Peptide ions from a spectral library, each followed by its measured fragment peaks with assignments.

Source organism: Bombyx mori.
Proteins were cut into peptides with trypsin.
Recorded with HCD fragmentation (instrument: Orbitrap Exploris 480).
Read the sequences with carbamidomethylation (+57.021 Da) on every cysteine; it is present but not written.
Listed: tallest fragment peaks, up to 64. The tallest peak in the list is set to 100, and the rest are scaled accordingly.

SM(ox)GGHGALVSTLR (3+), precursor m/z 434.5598
(175.119 100) <y(1)>,
(136.076 87),
(476.284 70) <y(4)>,
(784.328 64),
(187.144 46),
(147.113 45),
(654.373 45),
(501.247 40),
(756.333 39),
(575.352 35) <y(5)>,
(496.249 23),
(816.495 23) <y(8)>,
(154.050 23),
(616.271 22),
(143.082 21),
(158.093 20) <y(1)-NH3>,
(141.066 19),
(402.247 19),
(630.358 18),
(595.322 17),
(187.109 16),
(391.712 14),
(240.102 14),
(380.167 13),
(153.066 13),
(614.229 13) <b(7)>,
(515.333 13),
(252.109 13) <internal GGH>,
(688.443 13) <y(6)>,
(623.368 13),
(140.082 13),
(288.204 13) <y(2)>,
(338.182 12),
(666.352 12),
(143.118 12),
(246.128 12),
(321.157 12),
(389.254 12) <y(3)>,
(275.622 11),
(271.177 10) <y(2)-NH3>,
(217.135 10),
(687.312 10),
(159.077 10),
(289.163 10),
(727.319 10) <b(8)>,
(754.306 9),
(169.061 9),
(653.284 9),
(626.370 9),
(268.093 9),
(183.113 8),
(261.626 8),
(371.243 8) <y(3)-H2O>,
(136.040 8),
(215.140 8),
(683.388 8),
(550.226 8),
(207.113 8),
(534.304 8) <y(11)^2>,
(307.622 7) <b(7)^2>,
(356.196 7),
(201.124 7),
(322.190 7),
(197.128 7)
Confidence: 98%

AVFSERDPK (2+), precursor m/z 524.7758
(244.166 100) <y(2)>,
(805.386 99) <b(7)>,
(129.103 43) <y(1)-H2O>,
(143.118 41) <a(2)>,
(248.161 38),
(878.439 37) <y(7)>,
(147.113 37) <y(1)>,
(120.081 27) <imm F>,
(733.401 25),
(635.280 21),
(226.155 17) <y(2)-H2O>,
(249.161 16),
(731.370 15) <y(6)>,
(136.076 13),
(171.113 13) <b(2)>,
(130.087 11) <y(1)-NH3>,
(734.395 9),
(277.155 8),
(230.150 7),
(110.071 7),
(175.120 5),
(690.361 5) <b(6)>,
(319.198 4),
(860.428 4) <y(7)-H2O>,
(443.700 4),
(126.055 4),
(648.374 4),
(861.419 4) <y(7)-NH3>,
(378.205 4),
(361.246 3),
(676.348 3),
(750.343 3),
(418.268 3),
(272.136 3) <internal RD>,
(644.337 3) <y(5)>,
(488.209 3) <internal SERD>,
(515.298 3) <y(4)>,
(130.050 3),
(618.256 3),
(209.128 3),
(260.197 3),
(429.702 3),
(265.118 2),
(201.124 2),
(530.769 2),
(145.097 2),
(1060.528 2),
(563.295 2),
(535.760 2),
(185.056 2),
(517.339 2),
(480.224 2),
(591.352 2),
(272.089 2),
(169.098 2),
(788.368 2),
(876.462 2),
(713.358 2) <y(6)-H2O>,
(735.353 2),
(255.113 2),
(143.082 2),
(951.540 2),
(520.252 2) <internal FSER>,
(714.347 2) <y(6)-NH3>
Confidence: 99%